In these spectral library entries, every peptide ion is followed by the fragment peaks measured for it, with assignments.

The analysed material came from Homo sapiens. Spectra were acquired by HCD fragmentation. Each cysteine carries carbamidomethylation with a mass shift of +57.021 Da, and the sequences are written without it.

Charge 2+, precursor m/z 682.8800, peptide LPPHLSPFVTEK
[
1251.674 : 29.89% "y11"
1154.618 : 58.86% "y10"
1093.530 : 6.52%
1087.568 : 5.64%
1058.559 : 8.99%
1057.576 : 17.79%
958.517 : 7.30%
920.496 : 13.61%
908.465 : 6.36%
907.443 : 11.91%
902.491 : 16.33% "y8-18"
901.982 : 12.32%
875.470 : 6.25%
868.460 : 6.87%
808.386 : 28.66%
807.420 : 25.09% "y7"
794.399 : 8.39%
738.386 : 6.25%
720.392 : 15.51% "y6"
661.321 : 15.48%
626.339 : 100.00% "y11^2"
619.308 : 17.93%
618.313 : 76.43%
617.313 : 13.31%
596.353 : 12.11%
577.813 : 20.61% "y10^2"
558.161 : 7.06%
546.296 : 18.07%
529.287 : 24.63% "y9^2"
499.062 : 8.14%
485.268 : 6.72%
480.259 : 5.56%
479.257 : 5.45%
459.098 : 10.34%
457.151 : 6.69%
445.252 : 7.83% "b4"
429.157 : 6.93%
424.220 : 6.32%
377.203 : 12.72% "y3"
372.187 : 10.86%
311.138 : 15.37%
285.153 : 6.49%
283.143 : 45.78%
261.157 : 10.75%
258.143 : 6.98% "y2-18"
249.157 : 5.70%
244.128 : 8.37%
235.118 : 5.64% "internal PH"
228.134 : 11.60%
226.118 : 19.92%
217.136 : 21.69%
211.143 : 15.80% "b2"
204.132 : 7.07%
201.123 : 11.53% "internal LS"
183.149 : 19.99% "a2"
175.118 : 12.83%
172.114 : 7.48%
159.091 : 10.31%
147.113 : 17.37% "y1"
136.075 : 76.55%
130.086 : 9.35% "y1-17"
129.102 : 21.84% "y1-18"
120.081 : 44.95% "imm. F"
110.071 : 6.61% "imm. H"
]
Est. probability: 99%

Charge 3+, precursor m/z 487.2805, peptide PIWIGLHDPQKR
[
1075.576 : 2.00%
1063.608 : 6.29% "y9"
950.522 : 29.54% "y8"
932.505 : 1.72% "b8"
893.501 : 3.47% "y7"
835.451 : 4.13%
780.415 : 20.01% "y6"
722.366 : 14.73%
705.340 : 4.29%
681.889 : 20.85% "y11^2"
680.417 : 2.01% "b6"
652.426 : 1.39% "a6"
643.356 : 18.68% "y5"
625.347 : 76.71% "y10^2"
616.835 : 14.09% "y10-17^2"
616.341 : 3.02% "y10-18^2"
608.331 : 3.00%
607.829 : 1.82%
607.339 : 4.33%
579.343 : 2.11%
567.332 : 4.06% "b5"
551.296 : 1.49%
539.339 : 1.40% "a5"
536.286 : 6.26%
532.307 : 31.30% "y9^2"
528.329 : 100.00% "y4"
511.303 : 4.98% "y4-17"
510.312 : 2.26% "b4"
475.765 : 36.65% "y8^2"
470.279 : 3.77% "internal IWIG"
466.757 : 4.34% "b8^2"
458.247 : 3.15%
447.254 : 4.21% "y7^2"
442.284 : 4.07%
431.276 : 2.14% "y3"
423.201 : 10.02% "internal GLHD"
409.242 : 2.32% "b7^2"
397.226 : 8.20% "b3"
390.712 : 18.62% "y6^2"
366.180 : 1.96% "internal LHD"
357.194 : 10.63% "internal WIG"
354.216 : 2.10% "internal PQK"
340.168 : 1.53%
308.173 : 2.84% "internal GLH"
303.216 : 2.26% "y2"
300.172 : 14.22% "internal IW"
290.163 : 1.77%
286.189 : 1.46% "y2-17"
272.177 : 26.56% "internal IW-28"
264.668 : 7.28% "y4^2"
255.151 : 7.06%
253.095 : 9.40% "internal HD"
227.155 : 1.71%
226.120 : 1.81% "internal PQ"
211.145 : 22.94% "b2"
200.145 : 2.20%
187.088 : 2.43%
183.150 : 86.47% "a2"
175.120 : 13.82% "y1"
170.061 : 1.38%
159.093 : 12.85% "imm. W"
141.103 : 3.99%
130.066 : 2.07%
110.072 : 10.56% "imm. H"
]
Est. probability: 99%

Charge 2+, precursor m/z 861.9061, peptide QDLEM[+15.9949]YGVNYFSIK
[
1366.635 : 12.74% "y11"
1302.639 : 22.65% "y11-64"
1237.588 : 13.86% "y10"
1173.591 : 33.51% "y10-64"
1090.557 : 80.73% "y9"
1048.441 : 11.55% "b9-18"
1019.480 : 11.19%
927.494 : 100.00% "y8"
870.471 : 23.47% "y7"
852.900 : 11.12% "prec-18^2"
844.396 : 11.40%
820.901 : 16.77%
818.403 : 14.51%
771.404 : 66.46% "y6"
746.409 : 15.39%
657.361 : 43.37% "y5"
616.229 : 24.63% "b5-17"
598.217 : 14.38%
494.297 : 52.22% "y4"
494.203 : 15.44%
486.222 : 14.25% "b4"
469.192 : 51.91% "b4-17"
468.209 : 30.17% "b4-18"
434.204 : 18.71% "internal YGVN"
427.168 : 10.93%
425.181 : 15.49% "internal NYF"
406.209 : 13.20%
390.168 : 19.23% "internal LEM[+15.9949]"
380.161 : 11.63%
357.177 : 47.67% "b3"
355.160 : 14.54%
347.229 : 71.52% "y3"
341.218 : 23.22%
340.150 : 52.78% "b3-17"
339.166 : 25.56% "b3-18"
328.170 : 14.87%
312.156 : 23.41%
298.139 : 10.89%
294.144 : 14.42%
286.139 : 10.70%
283.112 : 15.87%
278.113 : 20.87% "internal NY"
277.085 : 34.02% "internal EM[+15.9949]"
271.140 : 17.23% "internal GVN"
260.197 : 35.03% "y2"
259.075 : 21.12% "internal EM[+15.9949]-18"
250.118 : 12.40% "internal NY-28"
244.093 : 97.87% "b2"
243.134 : 35.98% "internal LE"
228.134 : 10.54%
227.066 : 26.24% "b2-17"
226.082 : 46.83% "b2-18"
216.098 : 21.74% "a2"
215.139 : 10.41% "internal LE-28"
201.124 : 13.03% "internal SI"
198.087 : 21.64%
181.060 : 11.64%
175.119 : 29.80%
173.129 : 15.62% "internal SI-28"
147.113 : 77.87% "y1"
136.076 : 40.87% "imm. Y"
130.086 : 38.03% "y1-17"
129.102 : 52.36% "y1-18"
120.081 : 25.18% "imm. F"
]
Est. probability: 99%